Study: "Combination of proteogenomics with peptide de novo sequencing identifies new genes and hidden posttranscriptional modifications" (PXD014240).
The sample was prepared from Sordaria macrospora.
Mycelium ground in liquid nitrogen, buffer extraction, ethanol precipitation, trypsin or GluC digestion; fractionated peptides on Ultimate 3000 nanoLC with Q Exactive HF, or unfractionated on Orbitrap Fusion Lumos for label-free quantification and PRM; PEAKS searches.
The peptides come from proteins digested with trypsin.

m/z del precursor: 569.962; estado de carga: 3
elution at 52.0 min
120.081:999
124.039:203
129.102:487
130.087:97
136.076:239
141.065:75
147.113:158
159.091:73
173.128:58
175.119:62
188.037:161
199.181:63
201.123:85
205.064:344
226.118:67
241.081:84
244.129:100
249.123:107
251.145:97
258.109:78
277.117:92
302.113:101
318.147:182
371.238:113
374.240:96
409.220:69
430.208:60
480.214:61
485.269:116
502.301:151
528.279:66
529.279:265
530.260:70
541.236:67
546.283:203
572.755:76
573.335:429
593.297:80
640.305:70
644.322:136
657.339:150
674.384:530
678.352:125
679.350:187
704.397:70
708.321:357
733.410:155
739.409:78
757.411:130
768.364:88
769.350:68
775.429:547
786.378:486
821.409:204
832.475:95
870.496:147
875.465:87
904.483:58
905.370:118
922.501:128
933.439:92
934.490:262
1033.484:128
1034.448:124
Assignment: KDWVQEFTTAQNLK [very strong]
PTMs: none
Chemical formula: C77H118N20O24
Calculated mass: 1706.8628 Da
Matched intensity: 55%
Bonds covered: 11 of 13
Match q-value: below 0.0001
Protein's organism: Sordaria macrospora
Measured neutral mass: 1706.864 Da
Marked peaks:
ion	m/z
imm(F)	120.081
y1-H2O	129.102
y1-NH3	130.087
y1	147.113
imm(W)	159.091
b2-H2O	226.118
b2	244.129
internal-FT	249.123
internal-QE	258.109
internal-EF	277.117
internal-DW	302.113
y3	374.240
b3	430.208
y4-NH3	485.269
y4	502.301
b4	529.279
y5	573.335
b5-NH3	640.305
b5	657.339
y6	674.384
y7-H2O	757.411
b6-H2O	768.364
b6-NH3	769.350
y7	775.429
b6	786.378
y8-H2O	904.483
y8	922.501
b7	933.439